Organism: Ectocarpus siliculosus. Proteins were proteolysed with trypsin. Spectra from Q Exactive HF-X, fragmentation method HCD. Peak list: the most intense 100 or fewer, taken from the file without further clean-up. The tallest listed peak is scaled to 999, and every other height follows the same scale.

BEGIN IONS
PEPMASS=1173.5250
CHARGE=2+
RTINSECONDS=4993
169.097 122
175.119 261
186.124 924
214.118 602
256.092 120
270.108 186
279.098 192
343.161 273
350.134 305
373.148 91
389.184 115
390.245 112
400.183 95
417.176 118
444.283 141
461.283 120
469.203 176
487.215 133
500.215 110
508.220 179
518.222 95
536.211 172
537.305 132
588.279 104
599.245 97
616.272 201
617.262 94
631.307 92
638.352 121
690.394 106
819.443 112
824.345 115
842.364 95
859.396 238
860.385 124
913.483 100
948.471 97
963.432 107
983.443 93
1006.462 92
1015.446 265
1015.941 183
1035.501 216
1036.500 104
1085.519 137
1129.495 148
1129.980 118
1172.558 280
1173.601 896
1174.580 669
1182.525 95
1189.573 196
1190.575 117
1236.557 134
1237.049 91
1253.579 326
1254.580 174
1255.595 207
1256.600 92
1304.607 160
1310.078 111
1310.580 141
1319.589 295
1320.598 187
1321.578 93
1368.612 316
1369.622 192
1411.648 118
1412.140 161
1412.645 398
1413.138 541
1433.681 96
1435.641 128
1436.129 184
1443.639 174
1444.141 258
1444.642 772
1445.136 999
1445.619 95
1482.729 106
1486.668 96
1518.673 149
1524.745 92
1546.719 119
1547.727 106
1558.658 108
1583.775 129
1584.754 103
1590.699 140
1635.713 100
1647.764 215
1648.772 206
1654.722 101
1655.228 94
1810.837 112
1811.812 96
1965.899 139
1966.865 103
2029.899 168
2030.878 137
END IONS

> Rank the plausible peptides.
YDAWYTNIM[Oxidation]SGDQFTSGFVK
Chance of being right: 0.99

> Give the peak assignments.
537.305,y5
638.352,y6
913.483,y8
1085.519,y10
1319.589,y12
1546.719,y14
1647.764,y15
1810.837,y16
279.098,b2
350.134,b3
536.211,b4
1255.595,y12-64
1482.729,y14-64
1583.775,y15-64
508.220,a4
1256.600,y12-64 13C
1320.598,y12 13C
1547.727,y14 13C
1648.772,y15 13C
Further peaks fit a co-eluting peptide: NVEGSFPGDFTLGGNPFGSSWDAM[Oxidation]SEETQASKR (3+, m/z 1174.52): y1 175.119, b2 214.118, b3 343.161, y3 390.245, b4 400.183, y4 461.283, b5 487.215, y6 690.394, y8 948.471, y9 1035.501, y11 1253.579, y12 1368.612, y18 2029.899